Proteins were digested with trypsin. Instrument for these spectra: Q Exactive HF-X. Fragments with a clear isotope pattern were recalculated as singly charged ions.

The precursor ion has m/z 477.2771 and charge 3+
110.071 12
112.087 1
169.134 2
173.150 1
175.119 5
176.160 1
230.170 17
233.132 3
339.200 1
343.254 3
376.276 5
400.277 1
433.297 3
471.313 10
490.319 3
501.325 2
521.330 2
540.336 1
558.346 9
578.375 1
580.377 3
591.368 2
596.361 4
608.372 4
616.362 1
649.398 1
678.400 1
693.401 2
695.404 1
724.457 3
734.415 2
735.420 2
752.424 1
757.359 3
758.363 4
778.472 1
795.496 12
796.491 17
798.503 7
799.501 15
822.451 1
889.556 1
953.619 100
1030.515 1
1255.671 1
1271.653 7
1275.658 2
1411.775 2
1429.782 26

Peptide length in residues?
It has 9 residues.

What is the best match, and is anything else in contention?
{"[+229.1629]-LQHSGSTNK[+229.1629]": "firm"}

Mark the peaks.
376.28 y1+; 490.32 y2+; 591.37 y3+; 678.40 y4+; 735.42 y5+; 822.45 y6+; 343.25 b1+; 471.31 b2+; 608.37 b3+; 695.40 b4+; 752.42 b5+; 339.20 b4-H2O++; 734.42 b5-H2O+; 580.38 a3+; 110.07 imm. H; 230.17 intact tag

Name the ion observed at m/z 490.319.
m/z 490.319 = y2+; the last 2 residues (NK), charge 1+.

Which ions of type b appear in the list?
b1, b2, b3, b4 and b5.

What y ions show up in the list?
y1, y2, y3, y4, y5 and y6.